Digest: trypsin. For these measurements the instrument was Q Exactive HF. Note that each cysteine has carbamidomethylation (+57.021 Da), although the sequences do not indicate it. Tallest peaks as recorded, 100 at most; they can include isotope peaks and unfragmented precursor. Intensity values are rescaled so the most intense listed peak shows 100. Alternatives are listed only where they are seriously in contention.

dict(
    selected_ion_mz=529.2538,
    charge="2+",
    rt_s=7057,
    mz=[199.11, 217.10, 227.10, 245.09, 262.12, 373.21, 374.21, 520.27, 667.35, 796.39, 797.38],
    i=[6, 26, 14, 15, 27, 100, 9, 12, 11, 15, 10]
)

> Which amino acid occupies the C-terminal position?
Lysine, K.

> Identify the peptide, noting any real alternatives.
FNEFFPEK
Conf.: confident

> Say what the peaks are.
internal-PE-28 = 199.11, internal-PE = 227.10, b2-17 = 245.09, b2 = 262.12, y3 = 373.21, y3 M+1 = 374.21, y4 = 520.27, y5 = 667.35, y6 = 796.39

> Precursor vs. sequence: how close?
Theoretical m/z = 529.2531, thus error = +1.3 ppm.

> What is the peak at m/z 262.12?
The ion at m/z 262.12 is b2, corresponding to the first 2 residues (FN), charge 1+.

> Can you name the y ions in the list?
y3, y4, y5 and y6.